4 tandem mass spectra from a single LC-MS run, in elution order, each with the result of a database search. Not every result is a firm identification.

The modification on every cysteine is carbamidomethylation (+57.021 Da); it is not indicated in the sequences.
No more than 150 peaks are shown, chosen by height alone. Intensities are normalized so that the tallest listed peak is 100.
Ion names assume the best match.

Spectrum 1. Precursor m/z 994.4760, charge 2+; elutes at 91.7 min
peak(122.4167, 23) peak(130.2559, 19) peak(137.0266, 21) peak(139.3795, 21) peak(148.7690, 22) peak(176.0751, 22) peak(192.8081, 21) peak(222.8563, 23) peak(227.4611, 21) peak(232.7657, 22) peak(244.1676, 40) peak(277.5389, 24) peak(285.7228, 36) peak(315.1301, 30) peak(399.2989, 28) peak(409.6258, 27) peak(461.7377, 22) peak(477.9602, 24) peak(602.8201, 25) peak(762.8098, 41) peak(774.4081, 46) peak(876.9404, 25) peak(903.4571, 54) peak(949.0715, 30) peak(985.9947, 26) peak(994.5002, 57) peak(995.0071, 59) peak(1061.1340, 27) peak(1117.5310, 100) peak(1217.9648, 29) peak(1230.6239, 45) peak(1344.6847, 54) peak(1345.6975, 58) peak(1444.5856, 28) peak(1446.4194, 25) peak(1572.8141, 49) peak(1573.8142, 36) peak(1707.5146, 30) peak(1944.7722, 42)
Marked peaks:
m/z 244.1676: y2
m/z 315.1301: b3
m/z 774.4081: y8
m/z 903.4571: y9
m/z 1117.5310: y11
m/z 1230.6239: y12
m/z 1344.6847: y13
m/z 1345.6975: y13 isotope
m/z 1572.8141: y14
m/z 1573.8142: y14 isotope
Candidates:
1. NAETK[+100.0160]NLDVEATETGAPK [90%]
Modified residues: succinylation on K5 | Precursor error: -0.4 ppm | Taxon: Saccharomyces cerevisiae

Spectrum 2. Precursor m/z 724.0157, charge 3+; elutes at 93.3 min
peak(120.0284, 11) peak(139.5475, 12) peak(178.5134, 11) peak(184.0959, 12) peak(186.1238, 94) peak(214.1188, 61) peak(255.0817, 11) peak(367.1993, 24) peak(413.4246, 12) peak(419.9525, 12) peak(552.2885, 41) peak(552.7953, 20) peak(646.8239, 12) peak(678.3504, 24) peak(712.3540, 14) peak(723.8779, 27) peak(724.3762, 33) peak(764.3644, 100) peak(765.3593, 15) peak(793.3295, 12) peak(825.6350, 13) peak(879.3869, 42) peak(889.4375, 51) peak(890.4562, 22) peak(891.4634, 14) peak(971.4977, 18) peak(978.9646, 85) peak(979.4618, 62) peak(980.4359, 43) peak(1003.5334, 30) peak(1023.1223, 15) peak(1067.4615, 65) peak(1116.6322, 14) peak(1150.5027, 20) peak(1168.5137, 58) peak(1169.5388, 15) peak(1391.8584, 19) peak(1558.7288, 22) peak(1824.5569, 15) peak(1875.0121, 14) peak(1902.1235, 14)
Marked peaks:
m/z 186.1238: a2
m/z 214.1188: b2
m/z 367.1993: y3
m/z 552.2885: b9^2+
m/z 552.7953: b9^2+ isotope
m/z 764.3644: y7
m/z 879.3869: y8
m/z 889.4375: b7
m/z 978.9646: y17^2+
m/z 979.4618: y17^2+ isotope
m/z 980.4359: y9
m/z 1067.4615: y10
m/z 1150.5027: y11-H2O
m/z 1168.5137: y11
Candidates:
1. NVFKDGK[+100.0160]ITSTDPNADYGK [85%]
2. NVFK[+100.0160]DGKITSTDPNADYGK [5%]
The peaks do not settle the modification site.
Modified residues: succinylation on K7 | Precursor error: +1.2 ppm | Taxon: Saccharomyces cerevisiae

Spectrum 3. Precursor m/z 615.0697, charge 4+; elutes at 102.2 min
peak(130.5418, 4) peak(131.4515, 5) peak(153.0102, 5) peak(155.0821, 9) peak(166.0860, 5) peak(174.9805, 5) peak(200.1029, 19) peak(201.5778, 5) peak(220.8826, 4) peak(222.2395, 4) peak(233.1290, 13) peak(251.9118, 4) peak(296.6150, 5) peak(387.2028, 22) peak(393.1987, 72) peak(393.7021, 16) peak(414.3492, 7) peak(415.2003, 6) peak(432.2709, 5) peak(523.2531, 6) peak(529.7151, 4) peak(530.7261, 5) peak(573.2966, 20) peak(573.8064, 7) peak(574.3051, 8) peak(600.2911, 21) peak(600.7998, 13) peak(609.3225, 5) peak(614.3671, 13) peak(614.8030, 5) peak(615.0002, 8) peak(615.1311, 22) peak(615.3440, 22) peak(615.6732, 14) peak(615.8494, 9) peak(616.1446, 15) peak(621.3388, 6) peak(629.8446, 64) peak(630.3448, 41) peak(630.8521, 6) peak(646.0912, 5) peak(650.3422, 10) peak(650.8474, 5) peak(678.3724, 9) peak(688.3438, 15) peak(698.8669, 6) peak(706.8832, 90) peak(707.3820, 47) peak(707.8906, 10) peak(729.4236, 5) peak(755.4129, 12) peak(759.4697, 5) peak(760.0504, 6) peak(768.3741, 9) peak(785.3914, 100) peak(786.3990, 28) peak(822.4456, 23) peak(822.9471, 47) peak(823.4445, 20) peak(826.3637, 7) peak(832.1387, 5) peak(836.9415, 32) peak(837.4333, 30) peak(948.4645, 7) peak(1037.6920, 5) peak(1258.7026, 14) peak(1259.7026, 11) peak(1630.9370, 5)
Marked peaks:
m/z 155.0821: int. PG
m/z 200.1029: int. QA
m/z 393.1987: y7^2+
m/z 393.7021: y7^2+ isotope
m/z 415.2003: int. PGPY
m/z 523.2531: y9^2+
m/z 573.2966: b9^2+
m/z 600.2911: y11^2+
m/z 621.3388: b10-NH3^2+
m/z 629.8446: b10^2+
m/z 630.3448: b10^2+ isotope
m/z 630.8521: b10^2+ 2nd isotope
m/z 678.3724: b11^2+
m/z 688.3438: y6
m/z 706.8832: b12^2+
m/z 707.3820: b12^2+ isotope
m/z 755.4129: b13^2+
m/z 768.3741: y7-NH3
m/z 785.3914: y7
m/z 786.3990: y7 isotope
m/z 836.9415: b14^2+
m/z 948.4645: y8
m/z 1258.7026: b10
m/z 1259.7026: b10 isotope
Candidates:
1. KRPGK[+100.0160]LSDYIPGPYPNEQAAR [55%]
2. K[+100.0160]RPGKLSDYIPGPYPNEQAAR [35%]
The peaks do not settle the modification site.
Taxon: Saccharomyces cerevisiae

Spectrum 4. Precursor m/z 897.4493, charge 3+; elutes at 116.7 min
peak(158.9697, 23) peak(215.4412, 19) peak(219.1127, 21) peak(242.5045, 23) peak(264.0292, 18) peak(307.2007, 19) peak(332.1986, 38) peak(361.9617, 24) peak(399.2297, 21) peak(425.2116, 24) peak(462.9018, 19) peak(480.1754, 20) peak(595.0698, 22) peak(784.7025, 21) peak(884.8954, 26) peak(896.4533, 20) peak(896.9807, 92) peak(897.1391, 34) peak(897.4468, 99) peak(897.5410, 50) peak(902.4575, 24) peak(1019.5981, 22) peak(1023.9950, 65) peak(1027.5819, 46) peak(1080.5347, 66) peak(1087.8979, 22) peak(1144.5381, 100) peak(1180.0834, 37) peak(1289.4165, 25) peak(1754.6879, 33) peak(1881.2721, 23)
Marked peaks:
m/z 219.1127: b2
m/z 332.1986: b3
m/z 897.4468: prec^3+
m/z 1023.9950: y18^2+
m/z 1027.5819: y8
m/z 1080.5347: y19^2+
m/z 1144.5381: y21^2+
m/z 1180.0834: y22^2+
Candidates:
1. FALAGAIGCGSTHSSM[+15.9949]VPIDVVK[+100.0160]TR [90%]
Modified residues: oxidation on M16 and succinylation on K23 | Precursor error: +2.1 ppm | Taxon: Saccharomyces cerevisiae

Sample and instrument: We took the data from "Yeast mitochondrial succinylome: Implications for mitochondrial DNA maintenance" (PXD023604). The biological source of the sample is Saccharomyces cerevisiae. Mitoplast proteins acetone-precipitated, reduced, alkylated, trypsin-digested, oxidised with H2O2, C18 SPE; 5% kept for protein background, 95% enriched with anti-succinyllysine antibody resin; LC-MS/MS on LTQ Orbitrap Elite. Proteins were cut into peptides with trypsin. Spectra were recorded on LTQ Orbitrap Elite using HCD fragmentation.